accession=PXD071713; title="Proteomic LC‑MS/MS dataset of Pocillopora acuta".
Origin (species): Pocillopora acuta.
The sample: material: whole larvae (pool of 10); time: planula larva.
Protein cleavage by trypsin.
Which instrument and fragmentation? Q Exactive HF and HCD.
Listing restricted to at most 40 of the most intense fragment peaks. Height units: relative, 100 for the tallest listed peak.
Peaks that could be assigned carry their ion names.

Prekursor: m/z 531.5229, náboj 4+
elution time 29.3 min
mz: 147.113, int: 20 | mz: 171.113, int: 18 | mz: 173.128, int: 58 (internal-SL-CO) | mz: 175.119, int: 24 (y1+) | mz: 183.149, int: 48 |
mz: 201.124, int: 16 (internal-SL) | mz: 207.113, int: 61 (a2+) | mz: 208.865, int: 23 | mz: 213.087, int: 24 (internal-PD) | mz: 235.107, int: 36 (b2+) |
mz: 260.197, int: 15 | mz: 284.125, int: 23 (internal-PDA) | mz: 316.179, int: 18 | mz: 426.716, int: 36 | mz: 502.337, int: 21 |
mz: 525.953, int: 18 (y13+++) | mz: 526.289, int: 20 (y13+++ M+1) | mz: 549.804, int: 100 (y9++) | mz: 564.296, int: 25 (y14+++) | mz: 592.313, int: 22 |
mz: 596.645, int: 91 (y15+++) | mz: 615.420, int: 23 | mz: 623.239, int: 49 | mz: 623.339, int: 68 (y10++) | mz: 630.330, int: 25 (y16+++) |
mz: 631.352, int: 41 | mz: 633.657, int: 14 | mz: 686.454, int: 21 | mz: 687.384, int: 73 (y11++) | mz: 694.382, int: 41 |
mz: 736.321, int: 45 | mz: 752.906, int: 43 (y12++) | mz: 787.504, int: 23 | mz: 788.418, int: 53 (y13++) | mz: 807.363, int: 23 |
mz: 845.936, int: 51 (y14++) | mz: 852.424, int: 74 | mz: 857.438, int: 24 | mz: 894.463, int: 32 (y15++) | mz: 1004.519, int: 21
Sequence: YATPDAMKFPNDRLQSLR (99%)
Modified residues: none | Formula: C93H147N27O28S | Error: -0.2 ppm | Bond coverage: 9 of 17 | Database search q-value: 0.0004 | Residues whose order the peaks leave open: Y1-A2, P10-L17